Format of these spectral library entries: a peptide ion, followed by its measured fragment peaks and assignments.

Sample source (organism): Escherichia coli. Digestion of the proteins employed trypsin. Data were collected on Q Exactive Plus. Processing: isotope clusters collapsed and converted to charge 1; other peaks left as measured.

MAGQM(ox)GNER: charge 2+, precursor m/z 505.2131
101.072 7 imm Q
104.053 29 imm M
122.082 22
129.102 11
130.069 13
149.045 21
158.575 8
158.586 5
167.056 28
175.091 53 a2
186.088 7
203.085 21 b2
237.087 9
237.109 10
241.093 4
243.358 7
260.105 6 b3
260.937 5
299.062 42
301.060 47
346.975 6
359.029 100
361.026 5
366.663 4 y6-H2O²⁺
395.661 13 y7-NH3²⁺
400.985 14
404.179 4 y7²⁺
417.036 36
418.996 82
429.089 34
431.180 22 y8-NH3²⁺
439.692 28 y8²⁺
444.686 6
449.258 4
475.225 29 y4
489.062 6
533.323 4
622.257 33 y5
634.278 6
743.341 34 y7-CH4SO
807.344 69 y7
814.377 8 y8-CH4SO
878.373 27 y8
Estimated probability: 0.99

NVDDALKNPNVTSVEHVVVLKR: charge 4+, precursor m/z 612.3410
110.072 3 imm H
120.081 15
127.087 2
129.103 15
141.102 6
143.082 2
145.097 7
152.056 2
158.332 3
169.097 8
173.092 3
175.119 7 y1
178.053 49
186.124 52 a2
199.145 2 VV internal
210.026 11
214.119 17 b2
231.060 2 DD internal
231.114 1
267.149 7
302.099 8 DDA internal
355.069 4
356.070 6
357.067 8
383.229 15
407.910 3
411.224 10
526.644 2
535.973 2
539.837 2 y9²⁺
588.309 3
607.355 5
614.437 7 y5
633.351 2
662.880 7
663.388 7
668.401 3 y18³⁺
668.726 2
674.817 2
683.411 3 y12²⁺
707.070 9
726.422 2
739.405 9
740.075 3
740.429 1 y13²⁺
746.076 6
765.363 1
772.350 2
774.755 1
781.768 4
809.389 3
832.371 2
851.537 2
870.432 2 b8
910.023 5 y16²⁺
939.483 1
979.592 2 y8
1165.707 4 y10
1223.630 20
1266.744 19 y11
1539.848 15
1576.913 27 y14
1690.951 25 y15
2233.230 100 y20
Estimated probability: 0.99

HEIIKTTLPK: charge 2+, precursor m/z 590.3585
107.382 1
110.071 16 imm H
129.102 8 y1-H2O
130.087 3 y1-NH3
134.993 2
138.067 1
147.113 7 y1
152.057 5
157.134 7
158.537 3
173.129 2
185.129 3
216.960 1
216.981 2
226.155 4 y2-H2O
239.113 3 a2
244.166 26 y2
249.098 2 b2-H2O
263.982 1
267.109 20 b2
336.668 1
362.182 1 b3-H2O
380.193 2 b3
497.749 3
497.979 1
498.239 2
521.834 1 y9²⁺
539.578 1
554.287 2
557.360 2
579.069 1
581.860 1
634.128 1
687.439 2 y6
800.514 4 y7
808.303 2
913.611 10 y8
918.535 5 b8-H2O
936.545 7 b8
994.488 2
1042.640 7 y9
1043.620 1
1179.722 100
Estimated probability: 0.99

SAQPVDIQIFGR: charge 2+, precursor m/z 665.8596
101.071 25 imm Q
129.102 2
131.081 7 a2
158.718 2
159.077 8 b2
169.133 4
175.119 1 y1
178.053 1
179.048 2
216.818 1
232.141 2 y2
287.134 5 b3
312.155 2 PVD internal
379.207 5 y3
423.185 2
492.294 3 y4
536.273 1
620.348 7 y5
634.861 1
733.430 6 y6
848.457 11 y7
947.524 5 y8
1044.583 100 y9
1154.631 15 y10-H2O
Estimated probability: 0.99